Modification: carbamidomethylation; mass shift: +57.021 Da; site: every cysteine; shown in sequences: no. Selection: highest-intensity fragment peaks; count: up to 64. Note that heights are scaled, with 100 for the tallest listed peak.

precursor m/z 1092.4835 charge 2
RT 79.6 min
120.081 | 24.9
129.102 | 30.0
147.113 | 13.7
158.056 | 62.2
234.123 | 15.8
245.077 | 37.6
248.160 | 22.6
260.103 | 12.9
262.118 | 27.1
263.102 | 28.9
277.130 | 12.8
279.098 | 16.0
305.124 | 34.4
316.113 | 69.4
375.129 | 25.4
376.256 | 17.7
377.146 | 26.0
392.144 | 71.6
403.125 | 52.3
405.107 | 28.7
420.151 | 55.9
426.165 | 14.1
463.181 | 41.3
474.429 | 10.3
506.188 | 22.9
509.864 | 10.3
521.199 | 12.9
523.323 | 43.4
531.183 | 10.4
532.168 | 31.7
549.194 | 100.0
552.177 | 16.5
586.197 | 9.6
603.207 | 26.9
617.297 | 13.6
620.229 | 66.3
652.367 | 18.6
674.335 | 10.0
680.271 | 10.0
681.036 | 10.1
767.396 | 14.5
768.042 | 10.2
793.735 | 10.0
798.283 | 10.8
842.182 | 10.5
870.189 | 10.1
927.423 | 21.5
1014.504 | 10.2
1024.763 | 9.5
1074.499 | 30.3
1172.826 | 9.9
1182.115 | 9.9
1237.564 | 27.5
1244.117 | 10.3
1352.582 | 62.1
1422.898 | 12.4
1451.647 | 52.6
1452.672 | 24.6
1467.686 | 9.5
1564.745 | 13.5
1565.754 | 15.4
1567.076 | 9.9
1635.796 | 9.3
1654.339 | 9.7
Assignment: [Carbamyl]-NFDEALVDYFCDEFKTK
P(correct): 99%
Not ruled out: n/a
PTMs: carbamylation on the N-terminus
Formula: C98H138N22O33S
Monoisotopic mass: 2182.9517 Da
Bonds covered: 16 of 16
Precursor neutral mass: 2182.952 Da
Residues whose order the peaks leave open: none
Peak identities:
mz,ion
120.081,imm. F
129.102,y1-H2O
147.113,y1
158.056,b1
245.077,int DE
248.160,y2
263.102,int FD
277.130,a2
279.098,int DY
305.124,b2
316.113,int DEA
376.256,y3
392.144,int FDE
403.125,b3-NH3
405.107,int CDE
420.151,b3
426.165,int DYF
463.181,int FDEA
521.199,a4
523.323,y4
531.183,b4-H2O
532.168,b4-NH3
549.194,b4
552.177,int FCDE
586.197,int DYFC
603.207,b5-NH3
620.229,b5
652.367,y5
767.396,y6
927.423,y7
1074.499,y8
1237.564,y9
1352.582,y10
1451.647,y11
1564.745,y12
1565.754,y12 M+1

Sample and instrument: This sample is of Homo sapiens origin. Sample details: clinical group: histologically normal; time: fetal; material: ovary; extract: basic reversed-phase peptide fractionation; method: basic reversed-phase fractionation, LTQ Orbitrap Elite; fraction: 24. Enzymatic digestion was performed using trypsin. Ions fragmented via HCD.